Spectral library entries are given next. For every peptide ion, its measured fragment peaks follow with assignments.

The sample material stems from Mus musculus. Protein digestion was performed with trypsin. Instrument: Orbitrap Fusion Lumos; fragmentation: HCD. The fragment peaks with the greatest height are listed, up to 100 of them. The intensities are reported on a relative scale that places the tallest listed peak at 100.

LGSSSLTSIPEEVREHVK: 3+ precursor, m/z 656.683
(110.071 8) imm(H)
(120.081 21)
(129.102 13) y1-H2O
(130.086 7) y1-NH3
(136.076 21)
(141.102 8)
(143.118 16) a2
(147.113 17) y1
(169.097 11)
(171.113 33) b2
(173.129 17)
(175.119 9)
(186.124 70)
(187.144 21)
(201.124 17)
(214.119 18)
(215.139 10)
(217.137 7)
(240.134 7) b3-H2O
(244.093 12)
(244.166 8)
(246.181 7) y2
(258.145 11) b3
(260.197 6)
(272.172 9)
(283.144 10)
(284.161 14)
(315.130 8)
(327.167 8) b4-H2O
(330.182 8)
(353.182 5)
(371.193 7)
(396.188 7)
(414.199 7) b5-H2O
(416.298 9)
(493.204 5)
(535.959 5)
(553.297 5)
(557.365 5)
(561.799 58) y9^2
(568.346 11)
(570.303 9)
(571.318 12)
(579.291 12)
(590.785 6)
(618.341 11) y10^2
(623.381 7)
(627.815 6)
(639.389 5)
(661.857 19) y11^2
(663.335 16)
(663.836 24)
(672.368 21)
(683.818 5)
(712.381 50) y12^2
(719.877 9) b14-H2O^2
(720.378 16) b14-NH3^2
(728.430 7)
(728.881 21) b14^2
(747.843 9)
(755.396 15)
(755.897 28)
(762.895 7)
(767.454 5) y6
(768.926 19) y13^2
(776.439 5)
(776.938 16)
(787.761 8)
(795.882 5)
(801.414 24)
(804.391 7)
(812.439 25) y14^2
(812.919 23)
(813.410 47)
(825.442 5)
(829.480 13)
(855.955 11) y15^2
(860.417 6)
(867.935 9)
(868.431 26)
(868.928 43)
(871.468 7)
(876.448 6)
(876.945 27)
(877.440 76)
(899.477 17) y16^2
(914.447 5)
(918.977 5) y17-H2O^2
(927.982 29) y17^2
(931.967 30)
(964.474 20)
(976.485 7)
(1104.582 5) y9-H2O
(1111.541 7)
(1122.591 100) y9
(1140.614 5)
(1198.574 6)
(1322.705 9) y11
(1326.665 7)
(1423.769 5)
Est. probability: 99%

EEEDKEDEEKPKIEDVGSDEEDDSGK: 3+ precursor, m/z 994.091
(129.102 41) y1-H2O
(147.113 9) y1
(175.119 7)
(204.134 14) y2
(226.155 22) int(KP)
(231.097 10) a2
(241.082 15) b2-H2O
(245.077 6) int(ED)
(259.092 14) b2
(277.119 7)
(291.167 37) y3
(347.193 6)
(370.123 7) b3-H2O
(373.173 5) int(EDK)
(388.136 6) b3
(390.202 6)
(406.193 20) y4
(476.235 6)
(478.277 21)
(485.152 7) b4-H2O
(503.161 9) b4
(521.220 14) y5
(531.783 5)
(532.283 7)
(583.308 7) int(PKIED)
(605.279 7)
(631.258 6) b5
(638.203 9)
(650.264 6) y6
(682.377 10) int(PKIEDV)
(719.326 8)
(734.322 6)
(735.352 8)
(735.858 10)
(742.289 12) b6-H2O
(744.336 6)
(760.298 12) b6
(779.305 17) y7
(791.368 15) b13-H2O^2
(800.375 11) b13^2
(826.707 6)
(827.039 11)
(855.895 7) b14-H2O^2
(856.408 6)
(857.313 12) b7-H2O
(860.381 49) y16^2
(864.894 11) b14^2
(865.042 8) y23^3
(875.325 15) b7
(879.431 17)
(894.333 7) y8
(896.482 11)
(902.393 9)
(908.061 11) y24^3
(913.404 11) b15-H2O^2
(922.406 19) b15^2
(924.428 14) y17^2
(930.434 11)
(945.415 7)
(950.318 10)
(951.077 6) y25^3
(962.937 9) b16-H2O^2
(971.942 17) b16^2
(976.467 13)
(977.440 10)
(981.363 13) y9
(982.081 13)
(984.962 7)
(985.479 16)
(988.087 100) precursor-H2O^3
(989.444 12)
(1004.362 8) b8
(1038.386 60) y10
(1053.470 14) y19^2
(1092.473 7) b19-H2O^2
(1101.480 5) b19^2
(1110.982 14) y20^2
(1115.387 8)
(1133.406 12) b9
(1137.453 35) y11
(1166.502 12) y21-H2O^2
(1175.504 23) y21^2
(1228.631 9)
(1239.557 10) y22^2
(1243.487 10) b10-H2O
(1252.479 23) y12
(1261.505 21) b10
(1279.540 6)
(1288.041 11) b22^2
(1297.067 10) y23^2
(1332.643 15)
(1336.547 6) b23-H2O^2
(1345.542 9) b23^2
(1361.590 5) y24^2
(1363.513 7) y13-H2O
(1381.521 26) y13
(1469.693 5)
(1470.697 7)
(1494.608 20) y14
(1719.753 10) y16
Est. probability: 99%

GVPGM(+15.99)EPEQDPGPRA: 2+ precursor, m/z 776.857
(129.102 5) a2
(155.082 4) int(PG)
(157.097 1) b2
(205.064 1) int(GM(+15.99))
(238.119 2)
(253.093 2)
(277.085 2) int(M(+15.99)E)
(302.117 12) int(PGM(+15.99))
(321.155 1)
(334.107 3) int(GM(+15.99)E)
(339.166 1)
(343.209 1) y3
(347.192 1)
(355.161 1) int(PEQ)
(367.161 6) int(DPGP)
(400.230 2) y4
(403.164 4)
(426.246 2)
(431.159 22) int(PGM(+15.99)E)
(470.189 5) int(PEQD)
(476.237 1)
(480.256 3) y5-NH3
(483.736 3) y9^2
(497.283 100) y5
(612.311 3) y6
(621.774 1) y11^2
(657.255 2) int(PGM(+15.99)EPE)
(657.807 2)
(663.294 1)
(666.812 17) y13-CH4SO^2
(689.807 2) y13-H2O^2
(698.811 49) y13^2
(722.352 1) y7-H2O
(732.342 1)
(740.368 4) y7
(745.359 3)
(754.353 2)
(759.351 5)
(785.313 2)
(818.331 1)
(836.341 14)
(869.411 2) y8
(882.329 2)
(900.340 34)
(949.441 1) y9-NH3
(966.463 49) y9
(1077.494 2) y10-H2O
(1095.506 10) y10
(1178.542 1) y11-CH4SO
(1188.566 2)
(1235.563 3) y12-CH4SO
(1242.540 2) y11
(1299.562 6) y12
(1332.616 2) y13-CH4SO
(1396.615 3) y13
Est. probability: 99%